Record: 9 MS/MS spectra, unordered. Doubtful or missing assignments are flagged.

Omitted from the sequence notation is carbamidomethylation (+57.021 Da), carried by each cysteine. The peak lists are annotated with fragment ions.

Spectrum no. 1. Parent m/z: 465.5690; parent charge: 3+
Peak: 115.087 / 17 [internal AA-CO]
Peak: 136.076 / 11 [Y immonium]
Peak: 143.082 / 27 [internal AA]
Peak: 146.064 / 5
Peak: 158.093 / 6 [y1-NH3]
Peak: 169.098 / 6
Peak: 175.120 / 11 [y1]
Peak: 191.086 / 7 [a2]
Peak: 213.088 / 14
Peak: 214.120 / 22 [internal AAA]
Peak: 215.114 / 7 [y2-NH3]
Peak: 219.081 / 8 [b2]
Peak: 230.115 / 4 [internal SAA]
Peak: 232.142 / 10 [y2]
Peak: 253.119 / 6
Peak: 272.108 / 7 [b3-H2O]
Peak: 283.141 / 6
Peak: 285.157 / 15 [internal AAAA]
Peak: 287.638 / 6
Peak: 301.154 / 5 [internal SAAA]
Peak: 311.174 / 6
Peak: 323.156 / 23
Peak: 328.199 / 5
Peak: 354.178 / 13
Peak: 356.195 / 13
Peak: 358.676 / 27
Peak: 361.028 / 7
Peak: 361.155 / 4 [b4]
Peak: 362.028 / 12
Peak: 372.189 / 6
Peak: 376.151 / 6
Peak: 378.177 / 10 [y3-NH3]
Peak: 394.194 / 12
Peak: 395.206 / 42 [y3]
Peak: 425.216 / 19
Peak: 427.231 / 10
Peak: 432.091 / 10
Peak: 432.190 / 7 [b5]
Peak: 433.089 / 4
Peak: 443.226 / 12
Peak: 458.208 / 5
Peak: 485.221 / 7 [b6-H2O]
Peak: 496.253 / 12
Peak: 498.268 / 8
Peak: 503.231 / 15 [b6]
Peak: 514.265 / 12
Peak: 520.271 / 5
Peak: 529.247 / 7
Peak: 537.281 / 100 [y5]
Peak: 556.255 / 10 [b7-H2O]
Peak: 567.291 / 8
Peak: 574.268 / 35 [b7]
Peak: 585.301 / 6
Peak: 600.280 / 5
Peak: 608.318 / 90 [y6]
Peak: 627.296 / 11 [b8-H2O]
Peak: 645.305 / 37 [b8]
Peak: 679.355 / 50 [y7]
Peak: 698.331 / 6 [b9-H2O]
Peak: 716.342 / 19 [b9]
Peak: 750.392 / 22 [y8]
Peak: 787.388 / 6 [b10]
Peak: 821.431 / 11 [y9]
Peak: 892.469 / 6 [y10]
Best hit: MSAAAAAAAAAAAYGR (99%)
Formula: C58H95N19O19S
Measured neutral mass: 1393.685 Da

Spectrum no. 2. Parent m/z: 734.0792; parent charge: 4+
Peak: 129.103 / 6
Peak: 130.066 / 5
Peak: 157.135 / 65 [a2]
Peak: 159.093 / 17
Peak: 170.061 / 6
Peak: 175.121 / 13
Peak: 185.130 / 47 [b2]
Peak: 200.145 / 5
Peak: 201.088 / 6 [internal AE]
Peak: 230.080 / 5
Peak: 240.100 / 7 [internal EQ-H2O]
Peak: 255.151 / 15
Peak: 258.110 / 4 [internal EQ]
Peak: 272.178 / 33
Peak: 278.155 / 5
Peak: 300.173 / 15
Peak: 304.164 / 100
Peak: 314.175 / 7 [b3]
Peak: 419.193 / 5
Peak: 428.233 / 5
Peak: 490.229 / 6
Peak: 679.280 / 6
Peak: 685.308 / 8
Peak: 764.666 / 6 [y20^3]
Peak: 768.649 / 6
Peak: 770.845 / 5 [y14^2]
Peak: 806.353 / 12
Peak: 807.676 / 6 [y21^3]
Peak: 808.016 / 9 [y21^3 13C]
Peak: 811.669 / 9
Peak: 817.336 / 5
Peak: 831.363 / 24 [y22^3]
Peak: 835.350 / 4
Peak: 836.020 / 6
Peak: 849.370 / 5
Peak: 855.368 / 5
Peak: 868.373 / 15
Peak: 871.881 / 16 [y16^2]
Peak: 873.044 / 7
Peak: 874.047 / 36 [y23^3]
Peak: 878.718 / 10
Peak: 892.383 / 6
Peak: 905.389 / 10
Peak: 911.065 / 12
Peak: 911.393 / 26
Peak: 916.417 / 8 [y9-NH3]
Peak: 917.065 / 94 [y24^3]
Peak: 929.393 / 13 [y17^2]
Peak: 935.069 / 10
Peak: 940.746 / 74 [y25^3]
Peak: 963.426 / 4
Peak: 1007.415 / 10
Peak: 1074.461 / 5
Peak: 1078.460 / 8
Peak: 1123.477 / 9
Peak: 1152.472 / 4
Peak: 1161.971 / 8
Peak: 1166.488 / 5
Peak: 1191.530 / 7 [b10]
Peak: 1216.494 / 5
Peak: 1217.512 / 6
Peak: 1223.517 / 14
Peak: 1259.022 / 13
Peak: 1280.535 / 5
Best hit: LAEQAERYDDMATCM(+15.99)KAVTEQGAELS (50%) or LAEQAERYDDM(+15.99)ATCMKAVTEQGAELS (40%)
The doubt is over which residue is modified.
Measured neutral mass: 2932.288 Da

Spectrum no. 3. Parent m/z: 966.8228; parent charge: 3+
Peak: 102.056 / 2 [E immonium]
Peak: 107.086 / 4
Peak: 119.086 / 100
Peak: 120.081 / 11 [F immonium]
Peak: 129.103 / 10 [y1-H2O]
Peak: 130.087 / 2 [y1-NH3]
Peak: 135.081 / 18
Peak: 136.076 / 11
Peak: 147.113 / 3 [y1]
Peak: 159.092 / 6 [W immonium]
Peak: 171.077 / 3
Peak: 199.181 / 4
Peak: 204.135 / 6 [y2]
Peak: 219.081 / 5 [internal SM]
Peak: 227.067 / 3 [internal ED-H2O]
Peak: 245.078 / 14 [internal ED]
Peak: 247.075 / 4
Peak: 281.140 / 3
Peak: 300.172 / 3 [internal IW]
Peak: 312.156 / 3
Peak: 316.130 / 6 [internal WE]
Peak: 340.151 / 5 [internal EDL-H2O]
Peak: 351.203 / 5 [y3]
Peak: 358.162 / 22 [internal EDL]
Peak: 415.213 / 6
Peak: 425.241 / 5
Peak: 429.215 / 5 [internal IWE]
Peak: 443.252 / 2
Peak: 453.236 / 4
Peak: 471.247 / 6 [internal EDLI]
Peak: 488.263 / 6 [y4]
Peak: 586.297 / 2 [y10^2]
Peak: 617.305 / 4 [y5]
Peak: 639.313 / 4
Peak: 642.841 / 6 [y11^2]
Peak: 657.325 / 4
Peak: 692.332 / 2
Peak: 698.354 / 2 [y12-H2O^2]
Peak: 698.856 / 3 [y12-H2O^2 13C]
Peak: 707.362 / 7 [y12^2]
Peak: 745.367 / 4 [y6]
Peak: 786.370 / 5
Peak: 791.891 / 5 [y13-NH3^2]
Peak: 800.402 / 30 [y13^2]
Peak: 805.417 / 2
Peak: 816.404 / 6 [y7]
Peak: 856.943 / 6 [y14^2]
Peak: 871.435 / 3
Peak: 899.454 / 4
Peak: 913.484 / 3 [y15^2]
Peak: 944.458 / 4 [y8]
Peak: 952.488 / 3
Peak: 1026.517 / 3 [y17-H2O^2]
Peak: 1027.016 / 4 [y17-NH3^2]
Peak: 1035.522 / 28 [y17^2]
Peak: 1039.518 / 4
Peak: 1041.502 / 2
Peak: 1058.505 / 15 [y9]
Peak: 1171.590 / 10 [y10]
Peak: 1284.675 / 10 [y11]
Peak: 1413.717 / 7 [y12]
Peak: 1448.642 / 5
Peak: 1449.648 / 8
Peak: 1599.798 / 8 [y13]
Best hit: (+42.01)-VARSMGGKEDLIWELLNQAQEHFGK (98%)
Formula: C128H200N36O39S
Measured neutral mass: 2897.447 Da

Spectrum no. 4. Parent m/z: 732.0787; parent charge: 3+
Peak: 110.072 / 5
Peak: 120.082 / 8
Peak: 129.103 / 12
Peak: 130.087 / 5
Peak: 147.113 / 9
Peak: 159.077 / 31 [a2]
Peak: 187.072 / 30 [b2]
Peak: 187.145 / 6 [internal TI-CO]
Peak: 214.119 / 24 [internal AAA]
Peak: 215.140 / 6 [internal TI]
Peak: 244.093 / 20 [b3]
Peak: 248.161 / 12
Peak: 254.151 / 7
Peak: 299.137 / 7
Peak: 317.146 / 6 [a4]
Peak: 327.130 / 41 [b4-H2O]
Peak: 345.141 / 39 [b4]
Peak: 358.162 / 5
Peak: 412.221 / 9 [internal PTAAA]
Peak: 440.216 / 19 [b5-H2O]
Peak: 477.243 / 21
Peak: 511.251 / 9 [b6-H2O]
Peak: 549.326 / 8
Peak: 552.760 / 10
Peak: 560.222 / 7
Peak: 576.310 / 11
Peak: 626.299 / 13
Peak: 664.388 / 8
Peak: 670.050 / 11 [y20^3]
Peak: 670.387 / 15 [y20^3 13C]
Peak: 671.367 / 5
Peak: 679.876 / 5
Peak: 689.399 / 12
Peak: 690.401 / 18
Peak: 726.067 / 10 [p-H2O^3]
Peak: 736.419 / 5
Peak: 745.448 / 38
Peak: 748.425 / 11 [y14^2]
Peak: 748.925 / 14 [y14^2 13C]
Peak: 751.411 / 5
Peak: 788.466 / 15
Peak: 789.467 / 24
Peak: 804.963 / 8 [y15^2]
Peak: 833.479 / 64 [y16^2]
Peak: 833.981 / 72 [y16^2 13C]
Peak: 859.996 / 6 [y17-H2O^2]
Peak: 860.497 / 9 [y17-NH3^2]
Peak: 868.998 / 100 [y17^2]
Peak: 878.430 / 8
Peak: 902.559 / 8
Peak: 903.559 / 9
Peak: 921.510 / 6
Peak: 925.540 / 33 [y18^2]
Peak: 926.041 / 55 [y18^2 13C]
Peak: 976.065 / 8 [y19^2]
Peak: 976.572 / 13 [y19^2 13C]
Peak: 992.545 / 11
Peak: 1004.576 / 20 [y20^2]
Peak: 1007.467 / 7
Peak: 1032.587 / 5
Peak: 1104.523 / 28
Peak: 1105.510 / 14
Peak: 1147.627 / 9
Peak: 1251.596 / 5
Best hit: DAGTIAGLN(+0.98)VLRIINEPTAAAI (45%) or DAGTIAGLNVLRIIN(+0.98)EPTAAAI (40%)
The doubt is over which residue is modified.
Measured neutral mass: 2193.214 Da

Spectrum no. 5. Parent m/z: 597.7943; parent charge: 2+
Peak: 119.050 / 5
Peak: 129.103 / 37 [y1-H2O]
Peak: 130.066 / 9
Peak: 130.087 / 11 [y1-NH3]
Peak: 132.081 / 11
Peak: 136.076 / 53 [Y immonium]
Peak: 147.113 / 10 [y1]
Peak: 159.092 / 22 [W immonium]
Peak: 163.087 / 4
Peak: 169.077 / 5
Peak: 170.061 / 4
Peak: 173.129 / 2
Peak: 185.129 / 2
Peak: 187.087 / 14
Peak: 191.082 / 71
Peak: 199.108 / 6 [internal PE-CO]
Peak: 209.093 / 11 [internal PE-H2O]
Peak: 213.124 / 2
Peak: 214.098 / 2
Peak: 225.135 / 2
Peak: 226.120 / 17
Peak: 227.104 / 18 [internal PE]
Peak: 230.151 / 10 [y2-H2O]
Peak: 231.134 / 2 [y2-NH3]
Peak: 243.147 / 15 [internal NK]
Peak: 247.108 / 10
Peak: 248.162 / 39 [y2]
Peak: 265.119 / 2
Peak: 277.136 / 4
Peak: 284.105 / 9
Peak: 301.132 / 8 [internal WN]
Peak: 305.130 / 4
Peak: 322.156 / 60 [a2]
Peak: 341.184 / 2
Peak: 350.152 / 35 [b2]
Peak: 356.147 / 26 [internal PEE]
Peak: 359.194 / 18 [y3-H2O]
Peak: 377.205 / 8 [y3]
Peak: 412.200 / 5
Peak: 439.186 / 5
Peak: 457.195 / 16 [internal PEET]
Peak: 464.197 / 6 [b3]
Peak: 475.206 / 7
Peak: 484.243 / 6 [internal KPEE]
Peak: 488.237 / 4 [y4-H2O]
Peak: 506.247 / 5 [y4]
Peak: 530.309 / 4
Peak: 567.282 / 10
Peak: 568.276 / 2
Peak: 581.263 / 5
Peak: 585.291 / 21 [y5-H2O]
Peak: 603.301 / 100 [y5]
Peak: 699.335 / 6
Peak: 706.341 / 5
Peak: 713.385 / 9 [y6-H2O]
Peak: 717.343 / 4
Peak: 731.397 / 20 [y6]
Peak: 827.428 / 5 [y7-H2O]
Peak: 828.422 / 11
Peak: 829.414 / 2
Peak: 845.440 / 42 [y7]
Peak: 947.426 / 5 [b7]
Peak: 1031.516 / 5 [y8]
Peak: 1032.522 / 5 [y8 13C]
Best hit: YWNKPEETK (99%)
Formula: C55H79N13O17
Measured neutral mass: 1193.574 Da

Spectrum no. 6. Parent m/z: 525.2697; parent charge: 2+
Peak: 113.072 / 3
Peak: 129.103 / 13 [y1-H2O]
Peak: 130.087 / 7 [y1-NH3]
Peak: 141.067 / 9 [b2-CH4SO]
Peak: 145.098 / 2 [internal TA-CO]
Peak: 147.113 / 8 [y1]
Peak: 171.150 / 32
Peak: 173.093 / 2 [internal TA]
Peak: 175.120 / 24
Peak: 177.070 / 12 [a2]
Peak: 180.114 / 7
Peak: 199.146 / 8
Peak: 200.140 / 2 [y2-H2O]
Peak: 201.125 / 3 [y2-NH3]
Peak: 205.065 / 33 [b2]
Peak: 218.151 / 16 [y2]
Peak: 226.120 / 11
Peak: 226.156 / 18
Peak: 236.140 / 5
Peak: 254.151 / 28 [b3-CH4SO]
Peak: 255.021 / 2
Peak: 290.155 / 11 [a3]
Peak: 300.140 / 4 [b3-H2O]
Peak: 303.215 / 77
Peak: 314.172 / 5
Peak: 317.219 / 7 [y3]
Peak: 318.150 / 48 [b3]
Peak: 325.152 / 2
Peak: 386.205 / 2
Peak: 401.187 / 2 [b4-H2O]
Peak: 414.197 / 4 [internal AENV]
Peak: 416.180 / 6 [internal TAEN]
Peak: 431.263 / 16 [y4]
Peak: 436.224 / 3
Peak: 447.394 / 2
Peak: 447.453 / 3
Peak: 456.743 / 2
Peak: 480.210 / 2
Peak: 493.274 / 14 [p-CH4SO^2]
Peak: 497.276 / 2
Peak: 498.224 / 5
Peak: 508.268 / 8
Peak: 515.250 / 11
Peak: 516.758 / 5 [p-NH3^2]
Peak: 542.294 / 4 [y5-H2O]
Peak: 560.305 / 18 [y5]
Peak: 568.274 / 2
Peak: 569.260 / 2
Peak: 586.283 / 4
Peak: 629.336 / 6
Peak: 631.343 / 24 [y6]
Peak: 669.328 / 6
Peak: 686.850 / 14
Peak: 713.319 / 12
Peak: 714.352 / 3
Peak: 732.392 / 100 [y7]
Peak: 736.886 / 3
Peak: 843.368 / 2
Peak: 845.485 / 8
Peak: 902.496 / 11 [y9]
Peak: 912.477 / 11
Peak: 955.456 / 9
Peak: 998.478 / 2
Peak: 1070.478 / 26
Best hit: M(+15.99)GITAENVAK (99%)
Formula: C43H76N12O16S
Measured neutral mass: 1048.525 Da

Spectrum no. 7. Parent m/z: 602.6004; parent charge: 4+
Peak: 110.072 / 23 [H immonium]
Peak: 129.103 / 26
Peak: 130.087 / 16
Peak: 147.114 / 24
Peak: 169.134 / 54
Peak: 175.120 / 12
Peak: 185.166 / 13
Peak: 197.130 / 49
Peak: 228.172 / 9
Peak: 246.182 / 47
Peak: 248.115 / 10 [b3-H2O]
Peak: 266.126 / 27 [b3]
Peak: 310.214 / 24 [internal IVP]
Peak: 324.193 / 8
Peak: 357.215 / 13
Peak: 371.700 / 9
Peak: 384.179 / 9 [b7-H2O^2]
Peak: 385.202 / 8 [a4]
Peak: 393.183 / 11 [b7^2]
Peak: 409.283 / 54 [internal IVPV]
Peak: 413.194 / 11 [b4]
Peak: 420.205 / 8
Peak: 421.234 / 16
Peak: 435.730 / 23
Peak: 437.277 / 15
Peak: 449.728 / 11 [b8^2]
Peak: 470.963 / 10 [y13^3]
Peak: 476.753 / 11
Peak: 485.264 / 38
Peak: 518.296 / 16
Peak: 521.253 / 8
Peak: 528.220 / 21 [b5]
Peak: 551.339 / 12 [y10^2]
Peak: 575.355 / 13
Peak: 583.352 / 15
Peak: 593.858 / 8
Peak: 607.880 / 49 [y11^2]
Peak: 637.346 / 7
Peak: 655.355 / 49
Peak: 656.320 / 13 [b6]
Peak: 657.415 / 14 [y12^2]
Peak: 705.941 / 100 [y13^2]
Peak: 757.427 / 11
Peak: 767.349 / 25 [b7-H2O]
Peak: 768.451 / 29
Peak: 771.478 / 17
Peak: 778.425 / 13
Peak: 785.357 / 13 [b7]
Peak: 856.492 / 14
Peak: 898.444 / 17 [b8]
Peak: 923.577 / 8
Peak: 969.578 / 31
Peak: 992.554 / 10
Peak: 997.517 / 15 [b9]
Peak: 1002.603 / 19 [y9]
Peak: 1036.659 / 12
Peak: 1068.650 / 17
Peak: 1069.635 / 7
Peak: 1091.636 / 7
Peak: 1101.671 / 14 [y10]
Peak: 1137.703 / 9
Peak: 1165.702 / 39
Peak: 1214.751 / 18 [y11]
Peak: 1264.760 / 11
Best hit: AGHFDKEIVPVLVSTRKGLIEV (99%)
Formula: C110H183N29O31
Measured neutral mass: 2406.372 Da

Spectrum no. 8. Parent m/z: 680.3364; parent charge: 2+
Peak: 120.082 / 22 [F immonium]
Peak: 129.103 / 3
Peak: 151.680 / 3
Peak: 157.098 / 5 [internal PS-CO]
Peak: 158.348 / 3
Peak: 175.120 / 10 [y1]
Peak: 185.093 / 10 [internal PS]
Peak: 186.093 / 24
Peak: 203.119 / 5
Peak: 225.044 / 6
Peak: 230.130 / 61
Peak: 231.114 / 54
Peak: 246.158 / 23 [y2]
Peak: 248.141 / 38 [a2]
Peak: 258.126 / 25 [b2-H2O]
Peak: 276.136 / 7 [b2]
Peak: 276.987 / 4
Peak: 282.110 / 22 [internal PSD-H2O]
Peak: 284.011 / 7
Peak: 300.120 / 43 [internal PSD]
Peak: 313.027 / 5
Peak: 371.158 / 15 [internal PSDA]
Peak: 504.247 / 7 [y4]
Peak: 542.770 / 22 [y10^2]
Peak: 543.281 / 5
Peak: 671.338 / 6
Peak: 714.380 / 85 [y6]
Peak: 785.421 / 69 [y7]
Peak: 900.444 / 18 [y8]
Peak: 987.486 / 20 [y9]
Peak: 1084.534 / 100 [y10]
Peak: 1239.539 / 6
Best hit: QFPSDAPLEEAR (99%)
Formula: C59H90N16O21
Measured neutral mass: 1358.658 Da

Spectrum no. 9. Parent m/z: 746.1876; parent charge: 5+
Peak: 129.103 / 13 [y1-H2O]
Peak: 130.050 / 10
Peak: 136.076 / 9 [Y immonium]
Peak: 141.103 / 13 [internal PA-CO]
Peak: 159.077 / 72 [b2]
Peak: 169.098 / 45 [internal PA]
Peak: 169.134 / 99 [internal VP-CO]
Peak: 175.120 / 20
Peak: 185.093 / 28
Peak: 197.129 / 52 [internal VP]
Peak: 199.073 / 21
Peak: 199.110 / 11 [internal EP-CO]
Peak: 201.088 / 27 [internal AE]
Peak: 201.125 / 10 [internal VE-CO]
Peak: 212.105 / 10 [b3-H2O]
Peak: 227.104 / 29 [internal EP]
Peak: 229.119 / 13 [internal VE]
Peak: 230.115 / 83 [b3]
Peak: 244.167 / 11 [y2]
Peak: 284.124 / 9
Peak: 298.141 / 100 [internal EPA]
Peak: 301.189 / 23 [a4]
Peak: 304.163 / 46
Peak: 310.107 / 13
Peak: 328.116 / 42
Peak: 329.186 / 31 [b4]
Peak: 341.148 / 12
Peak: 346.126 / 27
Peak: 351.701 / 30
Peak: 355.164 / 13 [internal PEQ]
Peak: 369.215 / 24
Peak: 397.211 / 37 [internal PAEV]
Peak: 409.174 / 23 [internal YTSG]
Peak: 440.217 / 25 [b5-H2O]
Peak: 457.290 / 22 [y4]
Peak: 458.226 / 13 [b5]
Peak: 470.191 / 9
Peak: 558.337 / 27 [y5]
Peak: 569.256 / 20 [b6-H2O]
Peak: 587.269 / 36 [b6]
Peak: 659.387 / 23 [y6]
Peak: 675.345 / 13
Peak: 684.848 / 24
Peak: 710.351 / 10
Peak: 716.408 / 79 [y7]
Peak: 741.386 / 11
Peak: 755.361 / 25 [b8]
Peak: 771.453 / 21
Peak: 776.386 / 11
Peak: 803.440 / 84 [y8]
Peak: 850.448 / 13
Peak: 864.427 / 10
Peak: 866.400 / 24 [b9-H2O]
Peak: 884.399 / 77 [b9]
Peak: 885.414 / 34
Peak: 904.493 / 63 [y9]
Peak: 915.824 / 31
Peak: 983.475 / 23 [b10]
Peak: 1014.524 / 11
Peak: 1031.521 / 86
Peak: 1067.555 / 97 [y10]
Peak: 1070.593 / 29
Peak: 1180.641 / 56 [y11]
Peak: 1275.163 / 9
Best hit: TGAVEEPAEVPVPEQGWRNKGAMIIYTSGTTGRPK (99%)
Formula: C163H260N46O52S
Measured neutral mass: 3725.902 Da

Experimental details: The biological source of the sample is Homo sapiens. Spectra were acquired by HCD fragmentation.